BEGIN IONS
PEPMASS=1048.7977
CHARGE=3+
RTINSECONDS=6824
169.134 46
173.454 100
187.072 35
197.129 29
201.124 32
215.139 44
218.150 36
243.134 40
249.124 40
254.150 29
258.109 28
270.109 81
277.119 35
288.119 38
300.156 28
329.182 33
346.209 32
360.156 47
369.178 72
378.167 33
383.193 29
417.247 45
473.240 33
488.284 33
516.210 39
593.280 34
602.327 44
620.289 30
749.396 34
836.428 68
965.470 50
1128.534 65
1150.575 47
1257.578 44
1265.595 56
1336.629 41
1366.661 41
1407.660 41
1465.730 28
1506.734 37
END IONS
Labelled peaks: 201.124 = y2-NH3, 218.150 = y2, 249.124 = a2, 254.150 = internal GPV, 258.109 = internal AAD, 277.119 = b2, 300.156 = internal GEL, 329.182 = y3-NH3, 346.209 = y3, 383.193 = internal PVGE, 417.247 = y4, 488.284 = y5, 516.210 = b5-H2O, 602.327 = y6, 620.289 = y11-H2O++, 749.396 = y7, 836.428 = y8, 965.470 = y9, 1128.534 = y10, 1257.578 = y11
Call: EFAADYAYTMDGGPVGELEYESFNAAQAK
Confidence: 0.90
Elemental formula: C140H198N32O49S | Mass error: +0.2 ppm | Explained intensity: 46% | Bond coverage: 11 of 28 | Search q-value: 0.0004 | Protein: Peptidase T (pepT, D5RBK8) | Position in protein: 192-220 | Organism: Fusobacterium nucleatum | Residues whose order the peaks leave open: E1-F2, A3-L18, A28-K29
Likely co-fragmented peptide: EFTLVVAADGSTATLTDAEGK, charge 2, m/z 1048.53; its peaks: 378.167 = b3, 1265.595 = y13, 1336.629 = y14, 1407.660 = y15, 1506.734 = y16

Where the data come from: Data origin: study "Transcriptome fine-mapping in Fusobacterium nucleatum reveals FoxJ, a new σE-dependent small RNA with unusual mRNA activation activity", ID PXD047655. The sample analysed here came from Fusobacterium nucleatum subsp. nucleatum ATCC 23726. The study maps transcript 5' and 3' ends in Fusobacterium nucleatum and characterises FoxJ, a sigma E-dependent small RNA. Proteomics compared cells overexpressing FoxJ from a plasmid with empty-plasmid controls, by analysis of an excised SDS gel band and by label-free total proteome analysis. The sample: strain: ATCC 23726; material: cells; genome: NZ_CP028109.1. Proteolysis was carried out with trypsin. The peptide ions were fragmented by HCD; the mass spectrometer was Orbitrap Fusion.